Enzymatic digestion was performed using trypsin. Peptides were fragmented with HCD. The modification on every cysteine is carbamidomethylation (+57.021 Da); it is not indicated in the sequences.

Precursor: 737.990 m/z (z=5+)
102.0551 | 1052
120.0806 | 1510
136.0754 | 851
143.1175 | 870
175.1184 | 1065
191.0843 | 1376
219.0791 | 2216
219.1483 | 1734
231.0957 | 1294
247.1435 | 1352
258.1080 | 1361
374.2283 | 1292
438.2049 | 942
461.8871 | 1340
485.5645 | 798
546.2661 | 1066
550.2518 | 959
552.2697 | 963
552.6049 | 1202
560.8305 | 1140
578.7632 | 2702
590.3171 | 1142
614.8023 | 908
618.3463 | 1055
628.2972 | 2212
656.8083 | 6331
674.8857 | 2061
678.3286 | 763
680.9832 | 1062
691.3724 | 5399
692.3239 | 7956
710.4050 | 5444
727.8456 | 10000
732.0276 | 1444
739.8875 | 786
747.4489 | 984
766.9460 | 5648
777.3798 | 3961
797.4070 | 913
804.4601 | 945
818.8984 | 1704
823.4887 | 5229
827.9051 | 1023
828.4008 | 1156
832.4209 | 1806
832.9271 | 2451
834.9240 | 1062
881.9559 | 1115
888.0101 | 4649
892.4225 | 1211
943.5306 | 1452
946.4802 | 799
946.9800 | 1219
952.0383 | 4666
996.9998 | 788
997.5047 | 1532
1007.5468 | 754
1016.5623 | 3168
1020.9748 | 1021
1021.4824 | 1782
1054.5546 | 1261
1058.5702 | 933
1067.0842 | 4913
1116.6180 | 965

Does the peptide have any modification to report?
No, none.

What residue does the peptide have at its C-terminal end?
R (arginine).

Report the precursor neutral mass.
(m/z − 1.00728) × 5 = 3684.914 Da.

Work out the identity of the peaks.
b(15)++: 727.8456
b(14)++: 692.3239
b(13)++: 656.8083
y(13)++: 766.9460
y(12)++: 710.4050
y(14)++: 823.4887
y(18)++: 1067.0842
y(16)++: 952.0383
y(15)++: 888.0101
b(16)++: 777.3798
y(17)++: 1016.5623
b(11)++: 578.7632
b(12)++: 628.2972
y(11)++: 674.8857
b(20)++ isotope: 1021.4824
b(17)-H2O++: 818.8984
y(16)-NH3++: 943.5306
int. EQ: 258.1080
b(14)+++: 461.8871
int. TE: 231.0957
b(18)++: 892.4225
b(17)+++ isotope: 552.6049
b(17)++ isotope: 828.4008
b(5): 590.3171
y(9)++: 560.8305
y(1): 175.1184
b(20)+++: 680.9832
y(10)++: 618.3463
immonium E: 102.0551
b(17)++: 827.9051
b(20)++: 1020.9748
y(19)++: 1116.6180
b(17)+++: 552.2697
b(10)++: 550.2518
b(13)+++: 438.2049
y(18)-NH3++: 1058.5702
b(15)+++: 485.5645
y(17)-H2O++: 1007.5468

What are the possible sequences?
- RQAPHHAADDGVGAAVTEQELLALDTIRPEHVLR (0.99)

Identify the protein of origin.
Protein unc-119 homolog B (UNC119B, A6NIH7), residues 42 to 75.

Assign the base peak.
What appears at m/z 727.8456 is b(15)++, namely the first 15 residues (RQAPHHAADDGVGAA), charge 2+.

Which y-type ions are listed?
y1, y9, y10, y11, y12, y13, y14, y15, y16, y17, y18 and y19.